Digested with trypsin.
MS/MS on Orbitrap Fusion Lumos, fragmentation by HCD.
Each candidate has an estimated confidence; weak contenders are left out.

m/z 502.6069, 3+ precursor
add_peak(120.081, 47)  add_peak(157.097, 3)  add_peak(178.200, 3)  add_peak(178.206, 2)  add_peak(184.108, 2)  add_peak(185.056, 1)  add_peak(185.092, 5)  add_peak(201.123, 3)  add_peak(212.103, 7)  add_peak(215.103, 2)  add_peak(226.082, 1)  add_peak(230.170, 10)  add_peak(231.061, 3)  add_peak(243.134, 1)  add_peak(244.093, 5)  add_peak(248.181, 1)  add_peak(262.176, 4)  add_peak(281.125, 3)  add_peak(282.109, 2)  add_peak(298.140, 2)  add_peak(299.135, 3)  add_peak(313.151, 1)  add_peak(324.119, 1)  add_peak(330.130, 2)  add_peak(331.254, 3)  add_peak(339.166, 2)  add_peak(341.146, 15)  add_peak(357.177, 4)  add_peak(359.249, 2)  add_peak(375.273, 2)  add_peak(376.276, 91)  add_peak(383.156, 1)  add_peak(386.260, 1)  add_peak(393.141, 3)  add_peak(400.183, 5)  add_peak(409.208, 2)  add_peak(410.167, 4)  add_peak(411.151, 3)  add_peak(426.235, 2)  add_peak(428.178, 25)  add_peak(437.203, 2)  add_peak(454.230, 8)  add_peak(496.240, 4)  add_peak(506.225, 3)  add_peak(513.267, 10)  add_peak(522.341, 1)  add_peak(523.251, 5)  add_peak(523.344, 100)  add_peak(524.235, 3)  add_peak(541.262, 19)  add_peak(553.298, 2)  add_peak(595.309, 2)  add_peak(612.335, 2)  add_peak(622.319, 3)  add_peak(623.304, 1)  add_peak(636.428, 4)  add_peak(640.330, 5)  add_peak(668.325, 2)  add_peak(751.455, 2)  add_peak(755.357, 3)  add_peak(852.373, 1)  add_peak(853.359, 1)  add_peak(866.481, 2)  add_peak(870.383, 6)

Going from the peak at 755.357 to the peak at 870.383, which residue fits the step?
A difference of 115.026 is observed; it matches aspartate (D), residue mass 115.027.

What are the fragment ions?
376.276	y1 +K(tmt)
523.344	y2 +F
262.176	y2(2+)
636.428	y3 +L
751.455	y4 +D
866.481	y5 +D
185.092	b2 +SP
299.135	b3 +N
428.178	b4 +E
541.262	b5 +L
640.330	b6 +V
755.357	b7 +D
870.383	b8 +D
359.249	y1-NH3
281.125	b3-H2O
282.109	b3-NH3
410.167	b4-H2O
411.151	b4-NH3
523.251	b5-H2O
524.235	b5-NH3
622.319	b6-H2O
623.304	b6-NH3
852.373	b8-H2O
853.359	b8-NH3
157.097	a2
400.183	a4
513.267	a5
612.335	a6
184.108	internal-PN-CO
212.103	internal-PN
215.103	internal-VD
226.082	internal-NE-H2O
231.061	internal-DD
243.134	internal-EL
244.093	internal-NE
330.130	internal-VDD
339.166	internal-NEL-H2O
341.146	internal-PNE
357.177	internal-NEL
454.230	internal-PNEL
553.298	internal-PNELV
668.325	internal-PNELVD
120.081	F immonium
230.170	intact tag

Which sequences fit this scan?
SPNELVDDLFK(tmt)
Match probability: 0.99

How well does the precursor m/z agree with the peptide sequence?
That is an error of +0.8 ppm, since the calculated m/z is 502.6065.